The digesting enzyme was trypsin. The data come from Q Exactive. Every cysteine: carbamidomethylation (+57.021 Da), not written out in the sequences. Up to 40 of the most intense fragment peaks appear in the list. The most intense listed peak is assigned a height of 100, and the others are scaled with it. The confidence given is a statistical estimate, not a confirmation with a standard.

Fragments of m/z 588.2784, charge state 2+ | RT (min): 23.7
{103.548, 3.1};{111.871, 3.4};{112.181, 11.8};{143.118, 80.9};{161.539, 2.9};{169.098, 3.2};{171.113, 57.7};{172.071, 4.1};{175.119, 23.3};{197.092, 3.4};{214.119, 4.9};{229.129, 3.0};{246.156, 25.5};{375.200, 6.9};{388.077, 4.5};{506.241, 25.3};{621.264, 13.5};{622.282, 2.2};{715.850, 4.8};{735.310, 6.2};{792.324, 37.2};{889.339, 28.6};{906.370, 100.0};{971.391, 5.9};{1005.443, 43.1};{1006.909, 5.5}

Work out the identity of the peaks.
{"y1": 175.119, "y2": 246.156, "y3": 375.200, "y4": 506.241, "y5": 621.264, "y6": 735.310, "y7": 792.324, "y8": 906.370, "y9": 1005.443, "b2": 171.113, "y2-NH3": 229.129, "y8-NH3": 889.339, "a2": 143.118, "NG internal": 172.071, "VN internal": 214.119}

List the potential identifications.
  AVVNGNDMEAR - 99%

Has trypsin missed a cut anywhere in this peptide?
None were missed.

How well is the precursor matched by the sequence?
The theoretical value, m/z 588.2773, yields a relative error of +1.8 ppm.

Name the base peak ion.
m/z 906.370 is identified as y8, representing the last 8 residues (NGNDMEAR), charge 1+.

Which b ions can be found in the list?
b2.